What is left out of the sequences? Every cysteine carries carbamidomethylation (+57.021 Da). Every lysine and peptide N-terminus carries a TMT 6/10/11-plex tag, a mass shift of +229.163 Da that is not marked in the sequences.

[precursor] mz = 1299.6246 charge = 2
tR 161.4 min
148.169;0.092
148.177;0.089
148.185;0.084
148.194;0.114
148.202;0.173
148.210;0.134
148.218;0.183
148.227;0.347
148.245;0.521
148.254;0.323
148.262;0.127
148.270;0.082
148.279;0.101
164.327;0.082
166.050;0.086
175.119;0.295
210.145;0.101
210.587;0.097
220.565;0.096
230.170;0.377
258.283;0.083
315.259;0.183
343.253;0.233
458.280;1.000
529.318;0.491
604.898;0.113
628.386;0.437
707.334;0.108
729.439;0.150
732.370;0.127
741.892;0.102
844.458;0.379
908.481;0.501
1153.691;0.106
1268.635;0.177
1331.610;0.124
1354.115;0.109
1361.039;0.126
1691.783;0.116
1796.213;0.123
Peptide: LDAVTDEENDMLDLAYGLTDR, 0.90
Backbone bonds with an ion: 9 of 20; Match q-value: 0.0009; Protein match: Adrenal ferredoxin (FDX1, A0ABI7XKX0); Position in protein: 148-168; Taxon: Felis catus; Measured neutral mass: 2597.235 Da; Stretches of unproven order: E7-D10, M11-D13, L14-D20
Fragment matches:
mz,ion
175.119,y(1)
230.170,tag ion
315.259,a(1)
343.253,b(1)
458.280,b(2)
529.318,b(3)
628.386,b(4)
707.334,y(6)-NH3
729.439,b(5)
844.458,b(6)
908.481,y(8)
1331.610,b(10)

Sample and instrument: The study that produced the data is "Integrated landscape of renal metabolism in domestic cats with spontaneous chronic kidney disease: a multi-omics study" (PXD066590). Species of origin: Felis catus. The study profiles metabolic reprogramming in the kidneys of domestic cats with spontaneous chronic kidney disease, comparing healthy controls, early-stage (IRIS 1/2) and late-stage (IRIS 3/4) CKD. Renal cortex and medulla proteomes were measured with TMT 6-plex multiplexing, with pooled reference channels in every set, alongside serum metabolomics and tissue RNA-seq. The sample: material: kidney cortex. The protease used was trypsin. Note that the instrument was Orbitrap Fusion Lumos.